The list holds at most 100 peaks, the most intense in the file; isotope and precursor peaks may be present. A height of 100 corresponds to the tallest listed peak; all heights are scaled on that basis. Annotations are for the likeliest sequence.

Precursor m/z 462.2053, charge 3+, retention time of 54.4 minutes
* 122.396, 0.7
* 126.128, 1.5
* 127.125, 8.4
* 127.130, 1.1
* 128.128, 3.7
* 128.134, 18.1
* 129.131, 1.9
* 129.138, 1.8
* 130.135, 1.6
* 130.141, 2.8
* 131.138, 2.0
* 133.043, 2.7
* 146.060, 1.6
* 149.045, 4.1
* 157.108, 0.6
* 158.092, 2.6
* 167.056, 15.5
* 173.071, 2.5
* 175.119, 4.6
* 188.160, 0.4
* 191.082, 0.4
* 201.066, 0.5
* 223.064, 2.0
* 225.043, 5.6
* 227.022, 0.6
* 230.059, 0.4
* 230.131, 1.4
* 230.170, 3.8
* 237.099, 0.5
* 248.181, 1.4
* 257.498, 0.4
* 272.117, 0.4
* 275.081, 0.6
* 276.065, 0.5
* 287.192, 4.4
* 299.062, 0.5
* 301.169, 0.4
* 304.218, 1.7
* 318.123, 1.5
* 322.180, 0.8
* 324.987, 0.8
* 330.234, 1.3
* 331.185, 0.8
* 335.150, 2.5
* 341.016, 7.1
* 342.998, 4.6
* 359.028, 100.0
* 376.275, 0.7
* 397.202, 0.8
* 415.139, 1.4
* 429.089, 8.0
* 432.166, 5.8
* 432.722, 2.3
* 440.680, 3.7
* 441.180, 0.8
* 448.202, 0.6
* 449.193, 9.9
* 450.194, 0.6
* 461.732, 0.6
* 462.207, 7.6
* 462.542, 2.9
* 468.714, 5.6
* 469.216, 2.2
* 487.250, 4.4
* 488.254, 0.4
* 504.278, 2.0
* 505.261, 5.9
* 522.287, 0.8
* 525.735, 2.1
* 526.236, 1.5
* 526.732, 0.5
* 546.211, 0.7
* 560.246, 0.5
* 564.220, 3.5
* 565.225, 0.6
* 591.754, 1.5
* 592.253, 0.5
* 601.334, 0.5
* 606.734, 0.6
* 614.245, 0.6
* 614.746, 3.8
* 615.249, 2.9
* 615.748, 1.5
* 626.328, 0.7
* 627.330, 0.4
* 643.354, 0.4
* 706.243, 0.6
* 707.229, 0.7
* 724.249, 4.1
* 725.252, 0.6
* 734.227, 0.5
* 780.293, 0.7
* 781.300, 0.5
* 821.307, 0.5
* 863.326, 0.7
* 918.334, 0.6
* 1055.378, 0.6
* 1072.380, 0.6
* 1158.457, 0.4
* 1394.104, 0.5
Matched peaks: 126.13 [reporter ion], 127.13 [reporter ion], 127.13 [reporter ion], 128.13 [reporter ion], 128.13 [reporter ion], 129.13 [reporter ion], 129.14 [reporter ion], 130.14 [reporter ion], 130.14 [reporter ion], 131.14 [reporter ion], 133.04 [C(cam) immonium], 157.11 [y1-H2O], 158.09 [y1-NH3], 175.12 [y1], 230.17 [whole tag], 287.19 [b1], 318.12 [y2-NH3], 322.18 [b3-H2O++], 331.19 [b3++], 335.15 [y2], 432.17 [y3-NH3], 440.68 [y6++], 441.18 [y6++ M+1], 449.19 [y3], 450.19 [y3 M+1], 462.21 [p+++], 462.54 [p+++ M+1], 468.71 [b5++], 469.22 [b5++ M+1], 487.25 [b2-H2O], 488.25 [b2-H2O M+1], 505.26 [b2], 525.74 [b6++], 526.24 [b6++ M+1], 546.21 [y4-H2O], 564.22 [y4], 565.23 [y4 M+1], 643.35 [b3-H2O], 706.24 [y5-H2O], 707.23 [y5-NH3], 724.25 [y5], 725.25 [y5 M+1], 863.33 [y6-NH3]
Rank 1: [TMT6plex]-GW[Dioxidation]RC[Carbamidomethyl]DNC[Carbamidomethyl]R
Probability: 0.90
Mods: a TMT 6/10/11-plex tag on the N-terminus, dioxidation on W2, carbamidomethylation on C4 and carbamidomethylation on C7
Molecular formula: C51[13C]4H86N19[15N]O18S2
Calculated monoisotopic mass: 1383.5975 Da
Error: -2.5 ppm
Taxon: Homo sapiens
Precursor neutral mass: 1383.594 Da
Order not fixed by the main ion series: none

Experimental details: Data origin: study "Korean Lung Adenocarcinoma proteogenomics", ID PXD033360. organism=Homo sapiens. Recorded for this sample: material: lung tissue; clinical group: never-smoker lung adenocarcinoma without EGFR or ALK alteration; extract: tryptic peptides, high-pH reversed-phase fraction, global proteome; fraction: 1. Digestion protease: trypsin. Spectra were acquired by HCD fragmentation; the instrument was Q Exactive.